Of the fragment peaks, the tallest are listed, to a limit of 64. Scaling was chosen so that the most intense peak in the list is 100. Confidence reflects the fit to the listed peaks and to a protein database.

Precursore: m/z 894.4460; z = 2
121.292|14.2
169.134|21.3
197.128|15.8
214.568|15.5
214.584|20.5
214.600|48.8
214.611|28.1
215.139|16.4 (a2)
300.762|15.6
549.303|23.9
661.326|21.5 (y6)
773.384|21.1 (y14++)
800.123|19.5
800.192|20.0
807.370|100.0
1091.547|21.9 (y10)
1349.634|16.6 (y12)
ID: ELPVEEALM(+15.99)VNLGSDR
How sure: 90%
Modified residues: oxidation on M9; Chemical formula: C75H126N20O28S; Precursor error: +0.2 ppm; Bonds covered: 4 of 15; Organism: Mus musculus; Precursor neutral mass: 1786.877 Da; Order taken from the database: E1-L2, P3-V4, A7-V10, N11-R16

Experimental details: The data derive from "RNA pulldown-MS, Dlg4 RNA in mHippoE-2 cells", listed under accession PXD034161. The analysed material came from Mus musculus. Digestion of the proteins employed trypsin. Instrument of acquisition: Q Exactive HF.